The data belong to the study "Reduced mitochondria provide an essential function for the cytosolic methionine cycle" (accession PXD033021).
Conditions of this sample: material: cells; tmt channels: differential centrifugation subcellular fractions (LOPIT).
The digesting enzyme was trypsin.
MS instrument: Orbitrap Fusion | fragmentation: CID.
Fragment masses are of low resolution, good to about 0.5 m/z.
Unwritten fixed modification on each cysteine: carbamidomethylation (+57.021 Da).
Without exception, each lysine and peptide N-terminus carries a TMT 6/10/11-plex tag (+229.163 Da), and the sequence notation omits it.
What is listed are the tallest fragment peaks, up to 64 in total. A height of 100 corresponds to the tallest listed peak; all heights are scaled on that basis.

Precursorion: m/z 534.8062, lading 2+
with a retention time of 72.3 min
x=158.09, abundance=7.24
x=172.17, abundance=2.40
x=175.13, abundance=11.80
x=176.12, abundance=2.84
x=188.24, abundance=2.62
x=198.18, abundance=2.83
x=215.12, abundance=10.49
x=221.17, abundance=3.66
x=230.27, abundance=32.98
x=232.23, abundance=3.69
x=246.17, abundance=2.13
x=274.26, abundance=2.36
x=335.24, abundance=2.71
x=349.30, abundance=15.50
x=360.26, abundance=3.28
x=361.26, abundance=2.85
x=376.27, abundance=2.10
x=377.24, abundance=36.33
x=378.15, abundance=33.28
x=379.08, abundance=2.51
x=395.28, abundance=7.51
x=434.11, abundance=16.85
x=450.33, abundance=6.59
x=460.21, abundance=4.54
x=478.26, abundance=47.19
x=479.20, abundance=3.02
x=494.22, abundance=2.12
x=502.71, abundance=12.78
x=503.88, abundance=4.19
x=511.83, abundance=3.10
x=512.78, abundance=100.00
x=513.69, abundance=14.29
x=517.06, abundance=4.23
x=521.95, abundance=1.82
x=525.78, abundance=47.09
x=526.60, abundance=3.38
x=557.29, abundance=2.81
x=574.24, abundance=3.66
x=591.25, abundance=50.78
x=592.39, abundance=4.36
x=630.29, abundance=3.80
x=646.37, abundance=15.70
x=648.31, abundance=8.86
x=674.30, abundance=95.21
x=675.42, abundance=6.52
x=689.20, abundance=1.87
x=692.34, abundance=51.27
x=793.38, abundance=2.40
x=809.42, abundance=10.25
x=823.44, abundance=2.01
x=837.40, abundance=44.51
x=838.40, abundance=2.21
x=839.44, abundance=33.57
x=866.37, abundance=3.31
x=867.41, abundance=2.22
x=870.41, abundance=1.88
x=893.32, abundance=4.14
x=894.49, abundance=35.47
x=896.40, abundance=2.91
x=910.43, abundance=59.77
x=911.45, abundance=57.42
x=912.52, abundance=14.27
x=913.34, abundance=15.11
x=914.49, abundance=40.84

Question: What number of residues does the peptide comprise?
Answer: Number of residues: 7.

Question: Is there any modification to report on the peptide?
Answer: No, there is none to report.

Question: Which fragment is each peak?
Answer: {"y1 +R": 175.13, "y2 +G": 232.23, "y3 +Y": 395.28, "y4 +V": 494.22, "y5 +P": 591.25, "y6 +T": 692.34, "b1 +F": 377.24, "b2 +T": 478.26, "b4 +PV": 674.30, "b5 +Y": 837.40, "b6 +G": 894.49, "y1-NH3": 158.09, "y2-NH3": 215.12, "y5-NH3": 574.24, "b2-H2O": 460.21, "b3-H2O": 557.29, "a1": 349.30, "a2": 450.33, "a4": 646.37, "a5": 809.42, "p-H2O++": 525.78, "b2 isotope": 479.20, "y5 isotope": 592.39, "b5 isotope": 838.40}

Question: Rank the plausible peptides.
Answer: FTPVYGR
Confidence: 0.99

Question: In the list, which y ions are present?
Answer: y1, y2, y3, y4, y5 and y6.

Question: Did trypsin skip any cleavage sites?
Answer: None present.

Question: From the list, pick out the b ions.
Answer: b1, b2, b4, b5 and b6.

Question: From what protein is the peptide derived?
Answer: Membrane-associated protein (PAPYR_1043, A0ABQ8UVC9), residues 1316 to 1322.